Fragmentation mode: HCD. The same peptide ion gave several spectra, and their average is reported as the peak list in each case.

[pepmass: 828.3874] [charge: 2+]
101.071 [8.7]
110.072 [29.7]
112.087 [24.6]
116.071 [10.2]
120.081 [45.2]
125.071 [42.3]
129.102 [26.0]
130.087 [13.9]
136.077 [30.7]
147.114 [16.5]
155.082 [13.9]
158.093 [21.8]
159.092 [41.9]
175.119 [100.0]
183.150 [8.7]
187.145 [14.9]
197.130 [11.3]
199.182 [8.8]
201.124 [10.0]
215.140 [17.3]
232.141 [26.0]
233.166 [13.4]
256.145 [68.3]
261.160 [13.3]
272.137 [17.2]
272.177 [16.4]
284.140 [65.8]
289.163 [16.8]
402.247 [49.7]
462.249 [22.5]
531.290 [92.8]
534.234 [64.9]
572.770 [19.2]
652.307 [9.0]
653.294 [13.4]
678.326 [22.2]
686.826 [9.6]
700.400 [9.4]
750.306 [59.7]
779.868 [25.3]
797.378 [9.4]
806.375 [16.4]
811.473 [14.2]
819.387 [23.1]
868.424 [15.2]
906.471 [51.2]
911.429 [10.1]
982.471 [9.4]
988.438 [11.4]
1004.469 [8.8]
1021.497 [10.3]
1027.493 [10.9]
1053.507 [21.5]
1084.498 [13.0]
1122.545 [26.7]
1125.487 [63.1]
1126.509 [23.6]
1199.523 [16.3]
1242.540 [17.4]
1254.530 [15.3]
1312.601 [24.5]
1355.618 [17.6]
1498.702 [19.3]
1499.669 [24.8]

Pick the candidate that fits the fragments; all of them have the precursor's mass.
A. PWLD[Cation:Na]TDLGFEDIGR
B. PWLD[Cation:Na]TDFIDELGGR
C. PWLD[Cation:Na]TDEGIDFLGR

Option B, PWLD[Cation:Na]TDFIDELGGR. Matches among the b and y ions: 10 for A, 15 for B and 10 for C.

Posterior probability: 0.99
Explained peaks: y1 = 175.119; y5 = 531.290; a2 = 256.145; b2 = 284.140; b4 = 534.234; b9 = 1125.487; b6 = 750.306; y8 = 906.471; y4 = 402.247; immonium F = 120.081; immonium W = 159.092; y10 = 1122.545; y2 = 232.141; y13 2+ = 779.868; immonium R-NH3 = 112.087; b9 iso1 = 1126.509; p-H2O 2+ = 819.387; y1-NH3 = 158.093; y12-NH3 = 1355.618; y3-NH3 = 272.137; y3 = 289.163; b10 = 1254.530; int FI-CO = 233.166; int FI = 261.160; y9 = 1021.497; y12 2+ = 686.826; y9-NH3 = 1004.469